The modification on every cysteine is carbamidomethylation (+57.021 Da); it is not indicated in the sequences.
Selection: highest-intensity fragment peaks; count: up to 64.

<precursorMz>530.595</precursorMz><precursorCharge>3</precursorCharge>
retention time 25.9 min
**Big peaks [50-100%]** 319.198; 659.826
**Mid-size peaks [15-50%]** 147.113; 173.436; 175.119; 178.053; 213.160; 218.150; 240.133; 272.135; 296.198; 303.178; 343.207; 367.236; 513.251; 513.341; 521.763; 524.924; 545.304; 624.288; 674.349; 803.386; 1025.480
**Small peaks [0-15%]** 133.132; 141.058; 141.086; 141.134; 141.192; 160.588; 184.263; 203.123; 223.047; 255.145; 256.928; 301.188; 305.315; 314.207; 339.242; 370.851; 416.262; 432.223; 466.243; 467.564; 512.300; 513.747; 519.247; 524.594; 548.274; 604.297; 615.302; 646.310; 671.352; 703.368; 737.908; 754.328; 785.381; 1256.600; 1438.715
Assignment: RDHRPPCAQEAPR - 0.90
Chemical formula: C64H104N26O20S
Monoisotopic mass: 1588.7641 Da
Intensity explained: 33%
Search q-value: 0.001
Protein match: Sequestosome-1 (SQSTM1, Q13501)
Location: 107-119
Organism: Homo sapiens
Residues the ladder does not order: R1-D2, H3-R4, P5-C7, A8-E10, A11-P12
Peak labels: 175.119: y1; 255.145: y2-NH3; 272.135: b2; 343.207: y3; 513.251: y9²⁺; 524.594: p-H2O³⁺; 524.924: p-NH3³⁺; 548.274: b4-NH3; 624.288: b10²⁺; 659.826: y11²⁺; 671.352: y6; 1025.480: y9

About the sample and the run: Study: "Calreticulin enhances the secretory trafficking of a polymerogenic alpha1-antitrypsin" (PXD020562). Origin (species): Homo sapiens. Recorded for this sample: strain: Huh7.5; material: hepatoma cells; treatment: transfected with eYFP-ATZ; extract: GFP-Trap pull-down of eYFP-ATZ. The proteins underwent trypsin digestion. Acquired with HCD fragmentation.